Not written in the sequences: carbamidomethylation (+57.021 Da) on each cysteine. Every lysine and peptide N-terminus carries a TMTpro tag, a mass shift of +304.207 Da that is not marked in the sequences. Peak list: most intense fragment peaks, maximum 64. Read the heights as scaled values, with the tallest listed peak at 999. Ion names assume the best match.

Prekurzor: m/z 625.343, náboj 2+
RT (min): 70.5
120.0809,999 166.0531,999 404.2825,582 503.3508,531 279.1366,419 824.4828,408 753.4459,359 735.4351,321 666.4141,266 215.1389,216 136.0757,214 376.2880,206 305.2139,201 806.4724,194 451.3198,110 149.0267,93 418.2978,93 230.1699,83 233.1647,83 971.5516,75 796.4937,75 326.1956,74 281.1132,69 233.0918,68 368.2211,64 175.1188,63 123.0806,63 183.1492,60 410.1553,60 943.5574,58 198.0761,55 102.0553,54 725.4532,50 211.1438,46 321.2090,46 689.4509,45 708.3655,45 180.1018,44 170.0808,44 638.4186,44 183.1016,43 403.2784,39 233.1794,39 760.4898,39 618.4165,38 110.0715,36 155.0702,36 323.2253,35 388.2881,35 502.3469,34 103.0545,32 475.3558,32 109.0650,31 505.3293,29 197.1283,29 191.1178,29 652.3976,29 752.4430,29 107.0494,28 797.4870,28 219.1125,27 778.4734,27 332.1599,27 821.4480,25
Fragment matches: {"166.0531": "y1", "279.1366": "y2", "404.2825": "b1", "503.3508": "b2", "666.4141": "b3", "753.4459": "b4", "824.4828": "b5", "971.5516": "b6", "102.0553": "y1-CH4SO", "215.1389": "y2-CH4SO", "735.4351": "b4-H2O", "806.4724": "b5-H2O", "376.2880": "a1", "475.3558": "a2", "638.4186": "a3", "725.4532": "a4", "796.4937": "a5", "943.5574": "a6", "191.1178": "AF-CO internal", "219.1125": "AF internal", "120.0809": "imm F", "136.0757": "imm Y", "305.2139": "whole tag"}
Likeliest peptide: VVYSAFLM(ox) - near certain
PTMs: oxidation on M8
Formula: C53[13C]7H93N9[15N]2O15S
Theoretical neutral mass: 1248.6749 Da
Intensity explained: 76%
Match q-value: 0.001
Protein match: 116 kDa U5 small nuclear ribonucleoprotein component (EFTUD2, Q15029)
Taxon: Homo sapiens
Observed mass: 1248.671 Da
Termini: one end was not made by the enzyme

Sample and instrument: Sample source (organism): Homo sapiens. Experimental condition: strain: PC3; fraction: 17. Proteins were subjected to digestion with trypsin. Data were collected with HCD fragmentation on Q Exactive.